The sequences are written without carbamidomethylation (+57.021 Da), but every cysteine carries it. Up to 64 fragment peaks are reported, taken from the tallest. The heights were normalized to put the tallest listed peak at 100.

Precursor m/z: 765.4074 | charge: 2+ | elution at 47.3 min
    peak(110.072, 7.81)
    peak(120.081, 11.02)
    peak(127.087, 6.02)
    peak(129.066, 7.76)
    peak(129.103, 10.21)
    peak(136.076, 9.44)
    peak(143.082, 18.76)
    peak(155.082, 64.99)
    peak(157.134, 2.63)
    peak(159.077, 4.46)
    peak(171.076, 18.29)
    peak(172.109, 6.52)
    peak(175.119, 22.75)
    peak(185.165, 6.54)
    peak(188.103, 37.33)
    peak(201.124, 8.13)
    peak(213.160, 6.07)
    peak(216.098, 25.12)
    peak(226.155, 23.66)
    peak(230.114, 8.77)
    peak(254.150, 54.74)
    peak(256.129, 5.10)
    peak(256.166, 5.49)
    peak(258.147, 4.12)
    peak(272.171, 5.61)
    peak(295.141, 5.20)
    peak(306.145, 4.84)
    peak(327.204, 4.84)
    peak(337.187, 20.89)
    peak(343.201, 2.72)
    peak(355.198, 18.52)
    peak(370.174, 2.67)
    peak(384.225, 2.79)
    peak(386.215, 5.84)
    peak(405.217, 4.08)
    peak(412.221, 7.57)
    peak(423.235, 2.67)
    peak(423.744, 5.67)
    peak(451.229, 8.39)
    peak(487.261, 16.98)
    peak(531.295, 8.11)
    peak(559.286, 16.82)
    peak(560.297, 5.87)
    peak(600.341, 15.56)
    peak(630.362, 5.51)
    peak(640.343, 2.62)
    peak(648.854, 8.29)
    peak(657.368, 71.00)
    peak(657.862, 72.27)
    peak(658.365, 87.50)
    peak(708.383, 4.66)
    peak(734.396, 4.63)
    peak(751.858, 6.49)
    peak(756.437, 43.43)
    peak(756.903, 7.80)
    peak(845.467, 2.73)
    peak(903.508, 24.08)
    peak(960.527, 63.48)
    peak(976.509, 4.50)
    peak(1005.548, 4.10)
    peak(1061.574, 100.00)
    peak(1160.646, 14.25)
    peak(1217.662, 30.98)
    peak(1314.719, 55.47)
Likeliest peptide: NTPGVTGFVGLTNRP 99%
Modifications: none
Molecular formula: C67H108N20O21
Calculated mass: 1528.7998 Da
Error: +0.3 ppm
Share of listed intensity explained: 80%
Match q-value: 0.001
From protein: Transcription termination/antitermination protein NusG (nusG, Q0RRT7)
Position in protein: 194-208
Termini: one end was not made by the enzyme
Explained peaks:
120.081  imm(F)
127.087  int PG-CO
155.082  int PG
159.077  int TG
188.103  a2
201.124  int VT
216.098  b2
254.150  int PGV
256.129  int TPG
258.147  int GVT
272.171  y2
295.141  b3-H2O
306.145  int TGF
355.198  int TPGV
370.174  b4
386.215  y3
412.221  int PGVTG
451.229  b5-H2O
487.261  y4
531.295  y10++
559.286  int PGVTGF
600.341  y5
640.343  y6-NH3
648.854  y13-H2O++
657.368  y6
657.862  y13++
658.365  y13++ isotope
708.383  y14++
756.437  y7
756.903  p-NH3++
903.508  y8
960.527  y9
1061.574  y10
1160.646  y11
1217.662  y12
1314.719  y13

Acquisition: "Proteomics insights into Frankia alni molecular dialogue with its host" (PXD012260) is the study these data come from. The specimen is from Frankia alni ACN14a. Sample details: strain: ACN14a. Digested with trypsin. Instrument | Q Exactive.